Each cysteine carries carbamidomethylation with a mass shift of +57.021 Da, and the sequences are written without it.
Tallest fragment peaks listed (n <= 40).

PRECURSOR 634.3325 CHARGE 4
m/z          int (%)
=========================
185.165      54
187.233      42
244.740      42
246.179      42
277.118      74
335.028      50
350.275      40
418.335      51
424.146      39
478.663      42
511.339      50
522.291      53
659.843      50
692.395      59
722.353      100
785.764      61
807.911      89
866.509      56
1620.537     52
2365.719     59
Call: IVSRTDELREEDIGTGAGLFEVK (prob. 0.60) or other (prob. 0.40)
Interpreted peaks:
y2+ +VK 246.179
y4+ +FE 522.291
y6+ +GL 692.395
b12++ 722.353
a2+ 185.165

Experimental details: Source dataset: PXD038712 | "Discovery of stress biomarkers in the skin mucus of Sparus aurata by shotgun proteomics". The analysed material came from Sparus aurata. Experimental condition: material: skin mucus; treatment: hypoxia. The digest was prepared with trypsin. Which instrument? Q Exactive.